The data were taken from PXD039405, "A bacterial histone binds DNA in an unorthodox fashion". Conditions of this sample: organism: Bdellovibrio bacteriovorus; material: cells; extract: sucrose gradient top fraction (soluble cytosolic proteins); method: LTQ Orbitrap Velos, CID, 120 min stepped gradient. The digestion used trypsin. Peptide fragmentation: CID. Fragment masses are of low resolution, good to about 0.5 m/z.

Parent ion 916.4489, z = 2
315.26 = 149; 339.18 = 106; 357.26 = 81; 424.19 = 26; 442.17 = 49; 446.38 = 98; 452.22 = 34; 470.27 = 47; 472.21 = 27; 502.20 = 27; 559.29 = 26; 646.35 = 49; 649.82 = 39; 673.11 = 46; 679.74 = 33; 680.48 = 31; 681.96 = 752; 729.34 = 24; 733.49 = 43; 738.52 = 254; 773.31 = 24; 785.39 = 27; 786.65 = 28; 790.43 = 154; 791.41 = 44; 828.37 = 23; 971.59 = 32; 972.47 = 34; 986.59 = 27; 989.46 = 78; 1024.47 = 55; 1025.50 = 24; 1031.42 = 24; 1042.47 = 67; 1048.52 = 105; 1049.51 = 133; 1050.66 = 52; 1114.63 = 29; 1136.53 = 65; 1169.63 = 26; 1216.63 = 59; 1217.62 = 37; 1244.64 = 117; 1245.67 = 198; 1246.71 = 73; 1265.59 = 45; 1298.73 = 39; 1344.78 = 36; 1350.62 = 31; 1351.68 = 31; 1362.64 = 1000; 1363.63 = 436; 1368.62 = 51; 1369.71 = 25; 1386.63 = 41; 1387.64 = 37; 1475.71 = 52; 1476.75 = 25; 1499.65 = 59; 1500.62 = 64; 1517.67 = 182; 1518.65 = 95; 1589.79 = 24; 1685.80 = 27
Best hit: EINLPEM[Oxidation]QAGSSIMPAK (99%)
Modifications: oxidation on M7; Mass error: -1.3 ppm; Intensity explained: 79%; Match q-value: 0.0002
Annotated peaks: y_3 315.26; b_3-H2O 339.18; b_3 357.26; a_4 442.17; y_4 446.38; b_4-H2O 452.22; b_4 470.27; y_5 559.29; y_6 646.35; y_13^2 681.96; y_7 733.49; y_14^2 738.52; y_8-NH3 773.31; y_8 790.43; y_8+i 791.41; y_10-NH3 972.47; y_10 989.46; b_9-H2O 1024.47; b_9 1042.47; y_11 1136.53; b_11-NH3 1169.63; a_12 1245.67; y_12 1265.59; y_13 1362.64; y_13+i 1363.63; b_13-H2O 1368.62; b_13 1386.63; b_13+i 1387.64; y_14 1475.71; y_14+i 1476.75; b_14-H2O 1499.65; b_14-NH3 1500.62; b_14 1517.67; b_14+i 1518.65; y_15 1589.79